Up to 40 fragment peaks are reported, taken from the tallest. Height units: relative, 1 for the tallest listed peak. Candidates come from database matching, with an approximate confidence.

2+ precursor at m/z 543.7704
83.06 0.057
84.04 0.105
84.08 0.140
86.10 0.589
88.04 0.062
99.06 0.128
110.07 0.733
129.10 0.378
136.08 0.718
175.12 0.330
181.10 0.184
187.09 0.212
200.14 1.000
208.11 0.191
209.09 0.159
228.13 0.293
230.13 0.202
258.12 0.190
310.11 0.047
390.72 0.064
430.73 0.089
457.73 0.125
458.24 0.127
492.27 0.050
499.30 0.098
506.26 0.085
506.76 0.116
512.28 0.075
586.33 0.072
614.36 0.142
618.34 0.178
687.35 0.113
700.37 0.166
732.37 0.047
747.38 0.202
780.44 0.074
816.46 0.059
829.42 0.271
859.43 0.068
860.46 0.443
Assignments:
84.04,imm. E-H2O
86.10,imm. L/I
175.12,y1+
230.13,a2+
258.12,b2+
499.30,y4+
586.33,y5+
700.37,y6+
829.42,y7+
Match: AWENSPNLR
Est. probability: 0.99
Modifications: none
Formula: C47H71N15O15
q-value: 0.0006
Protein: Protein PRRC2C (Prrc2c, Q3TLH4)
Organism: Mus musculus
Precursor neutral mass: 1085.526 Da
Order not shown by the fragments: A1-W2, P6-L8

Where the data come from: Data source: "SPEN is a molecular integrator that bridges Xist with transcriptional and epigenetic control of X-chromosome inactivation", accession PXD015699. Organism of origin: Mus musculus. Proteolytic enzyme: trypsin. Spectra were recorded on Q Exactive HF-X using HCD fragmentation.